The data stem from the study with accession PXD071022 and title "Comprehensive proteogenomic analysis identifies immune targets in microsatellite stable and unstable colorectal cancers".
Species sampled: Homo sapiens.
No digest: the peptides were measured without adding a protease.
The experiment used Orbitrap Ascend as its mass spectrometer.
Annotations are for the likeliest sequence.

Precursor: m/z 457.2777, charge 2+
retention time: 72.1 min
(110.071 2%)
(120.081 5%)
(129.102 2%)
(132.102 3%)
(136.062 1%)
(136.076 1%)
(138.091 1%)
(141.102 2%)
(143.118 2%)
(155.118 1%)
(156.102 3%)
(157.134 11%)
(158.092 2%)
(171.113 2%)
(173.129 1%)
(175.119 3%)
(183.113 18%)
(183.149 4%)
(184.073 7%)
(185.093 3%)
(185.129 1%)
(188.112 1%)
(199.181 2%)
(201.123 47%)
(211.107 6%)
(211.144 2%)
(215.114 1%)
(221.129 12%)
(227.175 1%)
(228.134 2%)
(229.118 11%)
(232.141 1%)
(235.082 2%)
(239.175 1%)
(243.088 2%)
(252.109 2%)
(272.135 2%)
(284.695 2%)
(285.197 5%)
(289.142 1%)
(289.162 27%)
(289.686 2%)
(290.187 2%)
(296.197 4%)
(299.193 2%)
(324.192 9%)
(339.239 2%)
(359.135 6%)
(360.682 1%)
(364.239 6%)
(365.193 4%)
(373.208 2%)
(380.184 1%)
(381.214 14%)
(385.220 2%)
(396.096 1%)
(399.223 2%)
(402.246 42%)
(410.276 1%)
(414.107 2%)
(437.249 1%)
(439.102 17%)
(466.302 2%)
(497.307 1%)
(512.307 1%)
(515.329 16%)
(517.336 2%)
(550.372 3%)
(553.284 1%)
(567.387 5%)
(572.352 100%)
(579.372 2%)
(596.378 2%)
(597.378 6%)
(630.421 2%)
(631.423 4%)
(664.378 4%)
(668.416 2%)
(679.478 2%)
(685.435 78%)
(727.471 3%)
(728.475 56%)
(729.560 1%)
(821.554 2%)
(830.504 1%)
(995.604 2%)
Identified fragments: [(175.119, "y1 +R"), (232.141, "y2 +G"), (289.162, "y3 +G"), (402.246, "y4 +L"), (515.329, "y5 +L"), (572.352, "y6 +G"), (685.435, "y7 +I"), (229.118, "b2 +EV"), (399.223, "b4 +IG"), (512.307, "b5 +L"), (158.092, "y1-NH3"), (215.114, "y2-NH3"), (272.135, "y3-NH3"), (385.220, "y4-NH3"), (211.107, "b2-H2O"), (324.192, "b3-H2O"), (381.214, "b4-H2O"), (201.123, "a2"), (143.118, "int IG-CO"), (171.113, "int IG"), (199.181, "int LL-CO"), (227.175, "int LL"), (228.134, "int LGG")]
Ranking:
#1 EVIGLLGGR (prob. 99%)
PTMs: none | Calculated mass: 912.5393 Da | Error: +1.7 ppm | Backbone bonds with an ion: 7 of 8 | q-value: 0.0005 | Protein's organism: Homo sapiens | Observed mass: 912.541 Da